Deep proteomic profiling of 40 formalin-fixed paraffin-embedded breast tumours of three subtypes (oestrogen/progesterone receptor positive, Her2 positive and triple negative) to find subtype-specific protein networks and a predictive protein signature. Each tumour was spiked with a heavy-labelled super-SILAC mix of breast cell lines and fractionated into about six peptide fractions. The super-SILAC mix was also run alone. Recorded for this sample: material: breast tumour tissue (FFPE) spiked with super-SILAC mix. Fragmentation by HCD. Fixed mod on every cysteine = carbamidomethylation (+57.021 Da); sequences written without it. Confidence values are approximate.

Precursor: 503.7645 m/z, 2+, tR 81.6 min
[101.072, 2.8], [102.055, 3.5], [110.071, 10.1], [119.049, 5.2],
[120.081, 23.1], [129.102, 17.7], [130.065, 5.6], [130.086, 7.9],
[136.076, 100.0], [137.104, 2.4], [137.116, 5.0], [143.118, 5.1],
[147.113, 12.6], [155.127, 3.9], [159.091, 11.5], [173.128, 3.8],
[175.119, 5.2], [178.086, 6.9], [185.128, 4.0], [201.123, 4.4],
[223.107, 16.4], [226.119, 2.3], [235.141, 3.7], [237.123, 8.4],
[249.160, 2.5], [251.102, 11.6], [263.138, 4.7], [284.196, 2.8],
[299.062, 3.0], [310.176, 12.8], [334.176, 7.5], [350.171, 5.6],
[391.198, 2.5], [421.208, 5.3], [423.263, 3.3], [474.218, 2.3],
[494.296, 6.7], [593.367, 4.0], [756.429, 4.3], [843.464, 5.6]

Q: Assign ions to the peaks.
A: y1 +K at 147.113; y2 +Y at 310.176; y3 +L at 423.263; y4 +A at 494.296; y5 +V at 593.367; y6 +Y at 756.429; y7 +S at 843.464; b2 +YS at 251.102; y1-H2O at 129.102; y1-NH3 at 130.086; a2 at 223.107; int(AL) at 185.128; int(YV) at 263.138; int(VAL) at 284.196; int(YVA) at 334.176; int(SYV) at 350.171; int(SYVA) at 421.208; immonium Y at 136.076

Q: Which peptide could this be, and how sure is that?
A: YSYVALYK
ID confidence: near certain

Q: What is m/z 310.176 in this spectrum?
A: Peak m/z 310.176 -> y2: the last 2 residues (YK), charge 1+.

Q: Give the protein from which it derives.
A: SH3 and cysteine-rich domain-containing protein 2 (STAC2, Q6ZMT1), residues 295 to 302.

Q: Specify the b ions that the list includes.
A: b2.

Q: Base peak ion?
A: m/z 136.076 is due to immonium Y, that is, the immonium ion of tyrosine.